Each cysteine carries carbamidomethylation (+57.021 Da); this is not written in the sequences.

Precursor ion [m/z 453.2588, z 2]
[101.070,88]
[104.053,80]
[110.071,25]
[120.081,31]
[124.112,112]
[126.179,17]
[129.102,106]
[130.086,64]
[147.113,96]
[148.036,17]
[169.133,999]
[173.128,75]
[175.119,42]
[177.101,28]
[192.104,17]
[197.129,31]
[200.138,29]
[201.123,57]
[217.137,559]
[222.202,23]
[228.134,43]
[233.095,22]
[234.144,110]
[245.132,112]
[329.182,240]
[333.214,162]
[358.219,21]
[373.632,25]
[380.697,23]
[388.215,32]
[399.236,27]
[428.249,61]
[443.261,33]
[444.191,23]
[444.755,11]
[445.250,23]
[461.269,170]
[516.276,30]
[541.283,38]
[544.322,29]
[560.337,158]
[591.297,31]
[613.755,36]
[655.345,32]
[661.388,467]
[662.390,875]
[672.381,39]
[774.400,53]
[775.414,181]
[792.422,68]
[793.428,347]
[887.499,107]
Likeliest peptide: LMTVQVSK
Confidence: almost certain, 99%
Precursor mass error: -2.4 ppm; Intensity explained: 47%; Backbone bonds with an ion: 7 of 7; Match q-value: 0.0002; Species: Drosophila melanogaster
Interpreted peaks: 101.070: immonium Q, 104.053: immonium M, 129.102: y1-H2O, 130.086: y1-NH3, 147.113: y1, 217.137: a2, 234.144: y2, 245.132: b2, 329.182: int TVQ, 333.214: y3, 428.249: int TVQV, 443.261: y4-H2O, 444.755: parent-NH3^2, 445.250: b4, 461.269: y4, 560.337: y5, 655.345: b6-NH3, 661.388: y6, 672.381: b6, 775.414: y7-NH3, 792.422: y7

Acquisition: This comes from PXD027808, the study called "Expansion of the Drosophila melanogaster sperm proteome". The specimen is from Drosophila melanogaster. Enzyme: trypsin. What were the spectra measured on? Q Exactive.